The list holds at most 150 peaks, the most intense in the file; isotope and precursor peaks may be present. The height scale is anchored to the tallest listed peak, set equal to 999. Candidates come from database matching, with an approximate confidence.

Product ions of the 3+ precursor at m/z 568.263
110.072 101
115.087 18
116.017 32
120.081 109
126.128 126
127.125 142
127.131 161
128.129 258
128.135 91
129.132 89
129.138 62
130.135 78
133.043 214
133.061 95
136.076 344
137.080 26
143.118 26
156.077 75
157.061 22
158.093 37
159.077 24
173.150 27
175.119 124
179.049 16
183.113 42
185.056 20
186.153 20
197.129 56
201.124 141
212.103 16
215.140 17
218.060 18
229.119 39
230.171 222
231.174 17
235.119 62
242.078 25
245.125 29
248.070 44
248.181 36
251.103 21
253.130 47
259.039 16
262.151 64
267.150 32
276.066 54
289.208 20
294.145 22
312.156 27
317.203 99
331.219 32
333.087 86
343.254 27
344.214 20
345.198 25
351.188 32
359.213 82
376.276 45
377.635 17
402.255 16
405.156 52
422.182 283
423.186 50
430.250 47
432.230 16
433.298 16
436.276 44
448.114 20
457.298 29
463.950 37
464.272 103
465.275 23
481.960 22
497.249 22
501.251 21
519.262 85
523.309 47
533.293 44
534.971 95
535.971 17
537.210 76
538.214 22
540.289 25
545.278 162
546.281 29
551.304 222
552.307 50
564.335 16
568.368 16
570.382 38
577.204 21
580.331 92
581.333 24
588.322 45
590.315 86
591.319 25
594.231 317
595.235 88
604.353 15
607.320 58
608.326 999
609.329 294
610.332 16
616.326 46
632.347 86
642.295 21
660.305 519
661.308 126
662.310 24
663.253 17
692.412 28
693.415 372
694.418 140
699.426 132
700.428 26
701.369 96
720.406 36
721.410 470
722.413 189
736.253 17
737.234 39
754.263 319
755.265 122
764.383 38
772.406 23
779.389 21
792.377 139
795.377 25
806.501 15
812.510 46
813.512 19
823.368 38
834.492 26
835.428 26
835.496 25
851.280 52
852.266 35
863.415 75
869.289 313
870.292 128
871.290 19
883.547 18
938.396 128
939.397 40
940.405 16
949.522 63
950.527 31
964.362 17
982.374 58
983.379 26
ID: [TMT6plex]-SFSGLLDC[Carbamidomethyl]GN[Deamidated]C[Carbamidomethyl]SR
Est. probability: 0.99
Other candidates: -
Modified residues: a TMT 6/10/11-plex tag on the N-terminus, carbamidomethylation on C8, deamidation on N10 and carbamidomethylation on C11; Molecular formula: C66[13C]4H112N19[15N]O25S2; Calculated monoisotopic mass: 1701.7653 Da; Bonds covered: 12 of 12; Protein's organism: Mus musculus; Residues whose order the peaks leave open: none
Peak identities: y1 (175.119); y2 (262.151); y3 (422.182); y4 (537.210); y5 (594.231); y6 (754.263); y6^2 (377.635); y7 (869.289); y8 (982.374); b1 (317.203); b2 (464.272); b3 (551.304); b4 (608.326); b5 (721.410); b6 (834.492); b7 (949.522); y1-NH3 (158.093); y2-NH3 (245.125); y3-NH3 (405.156); y5-NH3 (577.204); y6-H2O (736.253); y6-NH3 (737.234); y7-H2O (851.280); y7-NH3 (852.266); y8-H2O (964.362); b3-H2O (533.293); b4-H2O (590.315); a1 (289.208); a2 (436.276); a3 (523.309); a4 (580.331); a5 (693.415); a6 (806.501); internal-LD-CO (201.124); internal-C[Carbamidomethyl]G (218.060); internal-LD (229.119); internal-C[Carbamidomethyl]S (248.070); internal-DC[Carbamidomethyl] (276.066); internal-DC[Carbamidomethyl]G (333.087); internal-DC[Carbamidomethyl]GN[Deamidated] (448.114); Imm-F (120.081); Imm-C(cam) (133.043); intact tag (230.171); reporter (126.128); reporter (127.125); reporter (127.131); reporter (128.129); reporter (128.135); reporter (129.132); reporter (129.138); reporter (130.135); intact tag+i (231.174); y3+i (423.186); b2+i (465.275); y4+i (538.214); b3+i (552.307); a4+i (581.333); b4-H2O+i (591.319); y5+i (595.235); b4+i (609.329); b4+2i (610.332); a5+i (694.418); b5+i (722.413); y6+i (755.265); b6+i (835.496); y7+i (870.292); y7+2i (871.290); b7+i (950.527); y8+i (983.379)

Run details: Sample origin: Mus musculus. Conditions of this sample: strain: C57BL/6J; material: pancreatic islets.